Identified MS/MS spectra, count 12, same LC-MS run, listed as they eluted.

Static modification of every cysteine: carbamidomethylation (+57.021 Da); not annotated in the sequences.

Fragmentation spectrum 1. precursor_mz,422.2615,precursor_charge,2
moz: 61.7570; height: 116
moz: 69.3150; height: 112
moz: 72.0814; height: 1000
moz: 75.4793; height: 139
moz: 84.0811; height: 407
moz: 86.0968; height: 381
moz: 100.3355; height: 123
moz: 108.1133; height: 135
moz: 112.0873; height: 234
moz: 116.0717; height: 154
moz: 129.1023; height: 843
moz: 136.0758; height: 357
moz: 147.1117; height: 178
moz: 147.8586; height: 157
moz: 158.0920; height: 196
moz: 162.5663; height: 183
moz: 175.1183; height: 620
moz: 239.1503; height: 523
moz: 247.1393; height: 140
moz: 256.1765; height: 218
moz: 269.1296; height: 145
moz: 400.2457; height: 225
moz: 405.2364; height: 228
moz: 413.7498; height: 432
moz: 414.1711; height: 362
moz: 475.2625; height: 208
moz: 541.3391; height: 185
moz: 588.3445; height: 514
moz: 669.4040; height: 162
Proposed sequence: VRLTAQR - confident, 98%
Monoisotopic mass: 842.5086 Da; Mass error: -0.2 ppm; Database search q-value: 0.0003
Fragment annotation: 72.08 [imm V], 86.10 [imm L/I], 112.09 [imm R-NH3], 158.09 [y1-NH3], 175.12 [y1], 239.15 [b2-NH3], 256.18 [b2], 413.75 [parent-NH3^2+], 475.26 [y4], 541.34 [b5], 588.34 [y5], 669.40 [b6]

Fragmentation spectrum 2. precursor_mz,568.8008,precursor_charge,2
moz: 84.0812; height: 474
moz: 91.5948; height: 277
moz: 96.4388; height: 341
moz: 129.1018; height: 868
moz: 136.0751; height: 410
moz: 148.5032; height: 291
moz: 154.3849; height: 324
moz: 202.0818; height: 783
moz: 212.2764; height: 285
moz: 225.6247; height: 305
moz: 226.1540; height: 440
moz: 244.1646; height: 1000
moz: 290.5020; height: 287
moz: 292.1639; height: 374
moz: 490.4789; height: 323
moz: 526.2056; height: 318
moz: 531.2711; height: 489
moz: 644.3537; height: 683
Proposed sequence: SNYKIGETPK - fairly confident, 90%
Monoisotopic mass: 1135.5873 Da; Mass error: -0.3 ppm; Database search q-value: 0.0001
Fragment annotation: 84.08 [imm K-NH3], 129.10 [y1-H2O], 136.08 [imm Y], 202.08 [b2], 226.15 [y2-H2O], 244.16 [y2], 292.16 [YK internal], 531.27 [y5], 644.35 [y6]

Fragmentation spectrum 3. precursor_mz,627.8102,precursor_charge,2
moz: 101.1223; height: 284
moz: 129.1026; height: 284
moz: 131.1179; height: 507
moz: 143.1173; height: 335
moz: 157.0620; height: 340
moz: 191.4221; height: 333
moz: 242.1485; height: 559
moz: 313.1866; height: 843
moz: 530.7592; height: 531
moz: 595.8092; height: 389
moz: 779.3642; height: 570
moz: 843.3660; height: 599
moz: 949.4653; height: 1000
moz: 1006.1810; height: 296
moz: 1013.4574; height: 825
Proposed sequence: IQAVYDDKM(ox)R - fairly confident, 90%
Monoisotopic mass: 1253.6074 Da; Mass error: -1.3 ppm; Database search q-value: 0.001
Fragment annotation: 242.15 [b2], 313.19 [b3], 595.81 [parent-CH4SO^2+], 779.36 [y6-CH4SO], 843.37 [y6], 1013.46 [y8]

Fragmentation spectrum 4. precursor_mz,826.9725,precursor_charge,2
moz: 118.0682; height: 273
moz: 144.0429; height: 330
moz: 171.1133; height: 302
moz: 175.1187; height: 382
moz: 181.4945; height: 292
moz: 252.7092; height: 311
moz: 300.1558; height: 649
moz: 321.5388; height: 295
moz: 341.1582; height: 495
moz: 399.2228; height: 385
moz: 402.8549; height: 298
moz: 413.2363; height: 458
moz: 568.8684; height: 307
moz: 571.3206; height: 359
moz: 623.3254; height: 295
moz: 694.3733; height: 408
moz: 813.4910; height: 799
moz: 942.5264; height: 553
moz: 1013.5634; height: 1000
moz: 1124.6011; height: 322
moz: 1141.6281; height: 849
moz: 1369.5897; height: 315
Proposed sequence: VAEVLQAEPVKKADR - confident, 99%
Monoisotopic mass: 1651.9257 Da; Mass error: +2.9 ppm; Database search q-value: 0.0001
Fragment annotation: 171.11 [b2], 175.12 [y1], 300.16 [b3], 399.22 [b4], 413.24 [AEVL internal], 571.32 [y10^2+], 694.37 [b7-NH3], 813.49 [y7], 942.53 [y8], 1013.56 [y9], 1124.60 [y10-NH3], 1141.63 [y10]

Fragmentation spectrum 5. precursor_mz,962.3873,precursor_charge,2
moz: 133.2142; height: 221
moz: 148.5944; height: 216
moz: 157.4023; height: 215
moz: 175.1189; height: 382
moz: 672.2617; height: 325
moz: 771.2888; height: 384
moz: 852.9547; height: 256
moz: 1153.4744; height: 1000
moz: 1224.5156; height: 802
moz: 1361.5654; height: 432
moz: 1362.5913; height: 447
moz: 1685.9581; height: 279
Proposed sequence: GVCDMHAASYDYSYER - fairly confident, 90%
Monoisotopic mass: 1922.7563 Da; Mass error: +1.9 ppm; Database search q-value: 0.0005
Fragment annotation: 175.12 [y1], 771.29 [b7], 1153.47 [y9], 1224.52 [y10], 1361.57 [y11]

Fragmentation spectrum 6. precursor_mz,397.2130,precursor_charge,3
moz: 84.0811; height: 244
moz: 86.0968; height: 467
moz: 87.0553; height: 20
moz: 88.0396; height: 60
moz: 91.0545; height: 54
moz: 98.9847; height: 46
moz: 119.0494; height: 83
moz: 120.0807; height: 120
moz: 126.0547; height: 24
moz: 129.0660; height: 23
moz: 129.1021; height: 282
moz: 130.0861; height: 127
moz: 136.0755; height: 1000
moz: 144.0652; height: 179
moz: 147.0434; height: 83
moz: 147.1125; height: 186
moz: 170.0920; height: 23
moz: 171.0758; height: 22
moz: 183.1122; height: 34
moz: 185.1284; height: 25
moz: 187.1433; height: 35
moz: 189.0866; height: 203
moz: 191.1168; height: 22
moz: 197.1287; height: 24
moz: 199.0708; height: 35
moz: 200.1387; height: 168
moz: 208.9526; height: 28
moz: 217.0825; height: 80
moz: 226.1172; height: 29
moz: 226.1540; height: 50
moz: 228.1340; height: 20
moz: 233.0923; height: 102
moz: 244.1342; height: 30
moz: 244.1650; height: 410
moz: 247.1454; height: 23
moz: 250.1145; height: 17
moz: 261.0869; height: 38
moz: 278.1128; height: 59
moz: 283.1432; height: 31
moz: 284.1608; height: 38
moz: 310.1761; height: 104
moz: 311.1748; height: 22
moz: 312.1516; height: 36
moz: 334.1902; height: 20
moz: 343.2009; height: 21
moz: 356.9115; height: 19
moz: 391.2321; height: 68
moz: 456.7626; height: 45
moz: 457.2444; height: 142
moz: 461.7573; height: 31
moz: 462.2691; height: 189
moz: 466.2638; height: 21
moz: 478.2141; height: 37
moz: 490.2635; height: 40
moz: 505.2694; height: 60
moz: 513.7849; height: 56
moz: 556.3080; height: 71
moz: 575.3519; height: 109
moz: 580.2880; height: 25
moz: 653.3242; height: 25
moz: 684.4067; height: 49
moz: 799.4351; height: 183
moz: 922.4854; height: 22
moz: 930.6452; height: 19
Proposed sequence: YNIDKVFYK - confident, 99%
Monoisotopic mass: 1188.6179 Da; Mass error: -0.6 ppm; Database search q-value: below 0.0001
Fragment annotation: 84.08 [imm K-NH3], 86.10 [imm L/I], 87.06 [imm N], 88.04 [imm D], 120.08 [imm F], 129.10 [y1-H2O], 130.09 [y1-NH3], 136.08 [imm Y], 147.11 [y1], 200.14 [NI-CO internal], 228.13 [NI internal], 247.15 [VF internal], 261.09 [b2-NH3], 278.11 [b2], 310.18 [y2], 334.19 [y5-NH3^2+], 456.76 [y7^2+], 457.24 [y3], 490.26 [DKVF internal], 505.27 [y8-NH3^2+], 513.78 [y8^2+], 556.31 [y4], 684.41 [y5], 799.44 [y6]

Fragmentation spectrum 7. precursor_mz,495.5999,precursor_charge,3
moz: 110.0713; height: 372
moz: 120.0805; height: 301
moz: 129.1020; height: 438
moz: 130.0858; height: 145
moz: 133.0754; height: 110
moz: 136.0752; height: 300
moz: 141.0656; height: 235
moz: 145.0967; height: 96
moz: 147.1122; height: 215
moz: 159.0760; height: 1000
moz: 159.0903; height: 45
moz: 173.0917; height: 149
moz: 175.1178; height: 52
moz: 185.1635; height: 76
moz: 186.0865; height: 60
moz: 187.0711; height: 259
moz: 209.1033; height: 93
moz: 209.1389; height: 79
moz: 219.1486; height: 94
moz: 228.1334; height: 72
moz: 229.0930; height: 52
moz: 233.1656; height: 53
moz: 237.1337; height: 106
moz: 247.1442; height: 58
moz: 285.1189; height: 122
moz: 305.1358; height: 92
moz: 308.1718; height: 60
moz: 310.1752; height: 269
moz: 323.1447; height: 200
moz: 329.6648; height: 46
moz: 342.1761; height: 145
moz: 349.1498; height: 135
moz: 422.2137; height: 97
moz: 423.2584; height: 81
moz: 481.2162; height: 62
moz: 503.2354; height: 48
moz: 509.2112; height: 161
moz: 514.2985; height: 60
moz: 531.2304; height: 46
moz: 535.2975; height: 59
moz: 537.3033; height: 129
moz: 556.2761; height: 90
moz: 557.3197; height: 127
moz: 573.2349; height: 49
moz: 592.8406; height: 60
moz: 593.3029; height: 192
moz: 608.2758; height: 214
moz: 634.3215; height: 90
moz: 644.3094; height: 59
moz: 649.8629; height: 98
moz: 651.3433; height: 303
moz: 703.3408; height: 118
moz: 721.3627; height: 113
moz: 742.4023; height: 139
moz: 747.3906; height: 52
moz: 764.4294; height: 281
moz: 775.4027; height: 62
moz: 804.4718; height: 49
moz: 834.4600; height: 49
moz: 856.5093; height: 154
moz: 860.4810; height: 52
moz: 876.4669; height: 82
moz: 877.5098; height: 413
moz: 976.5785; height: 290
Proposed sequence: DANAHVILNNLYK - confident, 99%
Monoisotopic mass: 1483.7783 Da; Mass error: -0.3 ppm; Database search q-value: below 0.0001
Fragment annotation: 110.07 [imm H], 129.10 [y1-H2O], 130.09 [y1-NH3], 136.08 [imm Y], 147.11 [y1], 159.08 [a2], 186.09 [AN internal], 187.07 [b2], 209.10 [AH internal], 209.14 [HV-CO internal], 228.13 [LN internal], 229.09 [NN internal], 237.13 [HV internal], 308.17 [AHV internal], 310.18 [y2], 323.14 [NAH internal], 342.18 [LNN internal], 422.21 [NAHV internal], 423.26 [y3], 481.22 [a5], 509.21 [b5], 537.30 [y4], 557.32 [y9^2+], 592.84 [y10^2+], 608.28 [b6], 634.32 [y5-NH3], 649.86 [y11^2+], 651.34 [y5], 721.36 [b7], 764.43 [y6], 860.48 [y7-NH3], 877.51 [y7], 976.58 [y8]

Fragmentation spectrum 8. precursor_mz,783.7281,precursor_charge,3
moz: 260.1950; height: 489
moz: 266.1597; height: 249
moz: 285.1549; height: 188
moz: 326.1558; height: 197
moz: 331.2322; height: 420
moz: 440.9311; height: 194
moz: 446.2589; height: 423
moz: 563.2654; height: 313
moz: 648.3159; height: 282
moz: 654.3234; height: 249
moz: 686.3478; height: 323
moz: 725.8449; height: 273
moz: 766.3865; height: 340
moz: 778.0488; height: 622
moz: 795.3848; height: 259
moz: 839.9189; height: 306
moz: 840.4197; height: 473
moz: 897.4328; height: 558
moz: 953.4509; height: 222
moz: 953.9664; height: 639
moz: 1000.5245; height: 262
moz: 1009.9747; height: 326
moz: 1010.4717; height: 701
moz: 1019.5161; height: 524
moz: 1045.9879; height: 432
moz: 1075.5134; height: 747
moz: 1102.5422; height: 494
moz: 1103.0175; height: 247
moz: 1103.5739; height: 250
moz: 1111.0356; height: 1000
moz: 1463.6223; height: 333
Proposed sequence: KANEIDAIRGNYENLSDDALK - fairly confident, 90%
Monoisotopic mass: 2348.1608 Da; Mass error: +0.7 ppm; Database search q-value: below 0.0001
Fragment annotation: 260.20 [y2], 331.23 [y3], 446.26 [y4], 648.32 [y6], 778.05 [parent-NH3^3+], 839.92 [y15^2+], 840.42 [y15^2+ 13C], 897.43 [y16^2+], 953.97 [y17^2+], 1009.97 [b18^2+], 1010.47 [b18^2+ 13C], 1075.51 [y19^2+], 1111.04 [y20^2+]

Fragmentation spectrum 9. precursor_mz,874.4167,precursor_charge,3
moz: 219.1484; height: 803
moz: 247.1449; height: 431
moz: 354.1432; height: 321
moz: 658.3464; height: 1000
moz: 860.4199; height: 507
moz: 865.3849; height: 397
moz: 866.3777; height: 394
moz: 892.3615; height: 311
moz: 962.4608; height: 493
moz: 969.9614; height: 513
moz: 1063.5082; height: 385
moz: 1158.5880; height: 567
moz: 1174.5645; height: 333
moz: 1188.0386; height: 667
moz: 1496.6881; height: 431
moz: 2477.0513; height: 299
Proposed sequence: FVSYWTNQVKDTYEAMPKEER - fairly confident, 90%
Monoisotopic mass: 2620.2268 Da; Mass error: +0.6 ppm; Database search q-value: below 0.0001
Fragment annotation: 219.15 [a2], 247.14 [b2], 658.35 [y5], 860.42 [y7], 969.96 [y16^2+], 1188.04 [y19^2+], 1496.69 [y12]

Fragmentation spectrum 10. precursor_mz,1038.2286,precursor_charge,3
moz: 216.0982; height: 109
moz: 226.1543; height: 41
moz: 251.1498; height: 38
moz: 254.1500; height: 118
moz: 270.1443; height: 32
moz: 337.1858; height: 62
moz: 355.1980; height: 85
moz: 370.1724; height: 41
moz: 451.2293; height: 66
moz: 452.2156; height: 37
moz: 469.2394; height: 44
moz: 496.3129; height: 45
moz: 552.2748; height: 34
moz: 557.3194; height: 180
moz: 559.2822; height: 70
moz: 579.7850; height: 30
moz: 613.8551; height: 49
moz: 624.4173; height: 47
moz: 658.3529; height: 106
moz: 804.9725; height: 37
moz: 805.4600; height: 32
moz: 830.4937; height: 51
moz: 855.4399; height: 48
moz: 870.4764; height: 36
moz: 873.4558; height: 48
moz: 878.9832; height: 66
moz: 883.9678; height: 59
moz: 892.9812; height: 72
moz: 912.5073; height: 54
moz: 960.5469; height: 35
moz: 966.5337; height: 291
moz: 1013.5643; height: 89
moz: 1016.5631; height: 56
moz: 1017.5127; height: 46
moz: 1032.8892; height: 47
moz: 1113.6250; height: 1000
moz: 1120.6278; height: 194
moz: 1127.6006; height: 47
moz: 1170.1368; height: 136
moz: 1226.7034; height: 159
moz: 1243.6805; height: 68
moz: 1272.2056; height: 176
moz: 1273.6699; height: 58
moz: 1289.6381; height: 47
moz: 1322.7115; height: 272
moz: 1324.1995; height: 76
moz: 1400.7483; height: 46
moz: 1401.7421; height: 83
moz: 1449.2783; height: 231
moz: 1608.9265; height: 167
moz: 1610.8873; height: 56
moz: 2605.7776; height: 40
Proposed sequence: NTPGVTGFVGSAGSGSKPTALLPGEAETILKR - fairly confident, 90%
Monoisotopic mass: 3111.6564 Da; Mass error: +2.4 ppm; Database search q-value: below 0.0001
Fragment annotation: 216.10 [b2], 226.15 [KP internal], 254.15 [PGV internal], 270.14 [PTA internal], 355.20 [TPGV internal], 370.17 [b4], 451.23 [b5-H2O], 452.22 [b5-NH3], 469.24 [b5], 496.31 [PTALL internal], 552.27 [b6-H2O], 557.32 [y10^2+], 559.28 [PGVTGF internal], 613.86 [y11^2+], 804.97 [y15^2+], 830.49 [y7], 855.44 [b9-H2O], 873.46 [b9], 1016.56 [y9], 1017.51 [b11], 1113.63 [y10], 1120.63 [y23^2+], 1170.14 [y24^2+], 1226.70 [y11], 1243.68 [y25^2+], 1272.21 [y26^2+], 1322.71 [y27^2+], 1400.75 [y29^2+], 1449.28 [y30^2+], 1608.93 [y15]

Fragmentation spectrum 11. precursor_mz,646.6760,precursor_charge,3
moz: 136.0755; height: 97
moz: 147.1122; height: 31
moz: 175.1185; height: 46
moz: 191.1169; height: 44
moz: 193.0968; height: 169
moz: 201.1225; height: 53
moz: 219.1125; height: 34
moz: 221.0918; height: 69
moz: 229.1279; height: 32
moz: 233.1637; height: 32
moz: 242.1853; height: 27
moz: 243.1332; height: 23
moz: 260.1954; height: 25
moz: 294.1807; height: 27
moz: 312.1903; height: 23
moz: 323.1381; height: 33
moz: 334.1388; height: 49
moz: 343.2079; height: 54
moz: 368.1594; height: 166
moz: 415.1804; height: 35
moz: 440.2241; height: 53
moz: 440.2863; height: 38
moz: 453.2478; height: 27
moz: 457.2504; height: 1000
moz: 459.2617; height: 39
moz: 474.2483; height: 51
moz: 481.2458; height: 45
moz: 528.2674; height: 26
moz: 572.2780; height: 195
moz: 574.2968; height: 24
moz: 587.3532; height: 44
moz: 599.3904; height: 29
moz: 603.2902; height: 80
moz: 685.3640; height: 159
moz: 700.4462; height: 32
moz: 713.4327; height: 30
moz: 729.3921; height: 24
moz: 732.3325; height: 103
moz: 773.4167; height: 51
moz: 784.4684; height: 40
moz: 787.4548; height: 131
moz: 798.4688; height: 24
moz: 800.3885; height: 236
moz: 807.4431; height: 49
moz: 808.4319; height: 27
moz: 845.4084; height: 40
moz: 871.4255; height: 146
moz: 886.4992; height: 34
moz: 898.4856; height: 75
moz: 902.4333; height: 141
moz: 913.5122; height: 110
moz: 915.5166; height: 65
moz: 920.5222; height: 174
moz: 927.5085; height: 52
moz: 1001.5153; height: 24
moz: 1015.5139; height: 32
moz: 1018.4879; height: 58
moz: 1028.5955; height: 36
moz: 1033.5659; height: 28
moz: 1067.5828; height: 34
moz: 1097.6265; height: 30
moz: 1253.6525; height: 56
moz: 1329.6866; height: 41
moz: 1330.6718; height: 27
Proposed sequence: GYFIKPTIFADLDPNAR - confident, 99%
Monoisotopic mass: 1937.0047 Da; Mass error: +0.8 ppm; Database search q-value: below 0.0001
Fragment annotation: 136.08 [imm Y], 175.12 [y1], 191.12 [FA-CO internal], 193.10 [a2], 219.11 [FA internal], 221.09 [b2], 229.13 [y4^2+], 242.19 [IK internal], 294.18 [PTI-H2O internal], 312.19 [PTI internal], 334.14 [FAD internal], 368.16 [b3], 415.18 [ADLD internal], 440.22 [y4-NH3], 440.29 [IKPT internal], 453.25 [a4], 457.25 [y4], 459.26 [PTIF internal], 481.25 [b4], 572.28 [y5], 685.36 [y6], 729.39 [y13^2+], 800.39 [y7], 807.44 [b7], 871.43 [y8], 920.52 [b8], 1018.49 [y9], 1067.58 [b9], 1253.65 [b11], 1329.69 [y12]

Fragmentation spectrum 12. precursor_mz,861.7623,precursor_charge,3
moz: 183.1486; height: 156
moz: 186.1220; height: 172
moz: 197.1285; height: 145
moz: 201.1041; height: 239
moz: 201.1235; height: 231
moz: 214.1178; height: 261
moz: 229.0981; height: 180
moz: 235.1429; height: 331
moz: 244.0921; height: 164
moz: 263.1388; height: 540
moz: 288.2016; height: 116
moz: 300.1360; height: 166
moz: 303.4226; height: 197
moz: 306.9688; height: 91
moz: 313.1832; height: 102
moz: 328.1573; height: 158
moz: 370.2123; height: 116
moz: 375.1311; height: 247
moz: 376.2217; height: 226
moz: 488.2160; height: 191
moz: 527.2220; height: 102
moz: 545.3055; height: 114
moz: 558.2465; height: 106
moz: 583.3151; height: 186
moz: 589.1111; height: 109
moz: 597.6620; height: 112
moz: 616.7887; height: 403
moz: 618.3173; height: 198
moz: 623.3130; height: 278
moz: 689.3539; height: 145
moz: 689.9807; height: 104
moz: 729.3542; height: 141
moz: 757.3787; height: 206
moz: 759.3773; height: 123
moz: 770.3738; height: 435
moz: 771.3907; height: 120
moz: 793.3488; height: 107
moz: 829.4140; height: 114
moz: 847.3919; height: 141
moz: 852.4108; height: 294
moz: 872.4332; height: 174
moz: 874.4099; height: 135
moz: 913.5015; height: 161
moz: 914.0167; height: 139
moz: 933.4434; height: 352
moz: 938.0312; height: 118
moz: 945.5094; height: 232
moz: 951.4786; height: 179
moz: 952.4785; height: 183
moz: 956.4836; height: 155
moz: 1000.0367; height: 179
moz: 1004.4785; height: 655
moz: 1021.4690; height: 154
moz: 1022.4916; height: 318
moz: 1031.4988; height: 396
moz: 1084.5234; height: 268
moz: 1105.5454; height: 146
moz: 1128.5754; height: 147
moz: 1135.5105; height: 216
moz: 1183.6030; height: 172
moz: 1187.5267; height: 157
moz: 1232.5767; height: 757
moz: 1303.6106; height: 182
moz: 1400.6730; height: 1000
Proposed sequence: IDAGMIGVNVNVPAPMAYFSFAGNK - fairly confident, 90%
Monoisotopic mass: 2582.2662 Da; Mass error: -0.4 ppm; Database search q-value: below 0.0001
Fragment annotation: 201.12 [a2], 244.09 [DAG internal], 300.14 [APM internal], 313.18 [VNV internal], 328.16 [NVN internal], 375.13 [DAGM internal], 488.22 [b5], 616.79 [y11^2+], 623.31 [y6], 757.38 [b8], 770.37 [y7], 933.44 [y8], 952.48 [b10-H2O], 1004.48 [y9], 1105.55 [y21-NH3^2+], 1135.51 [y10], 1183.60 [b12], 1232.58 [y11], 1303.61 [y12], 1400.67 [y13]

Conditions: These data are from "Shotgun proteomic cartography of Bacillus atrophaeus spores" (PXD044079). The specimen is from Bacillus atrophaeus ATCC 9372. The sample: strain: ATCC 9372; material: spores; extract: SDS-PAGE single band, trypsin digest. Digestion: trypsin. Run on Q Exactive HF.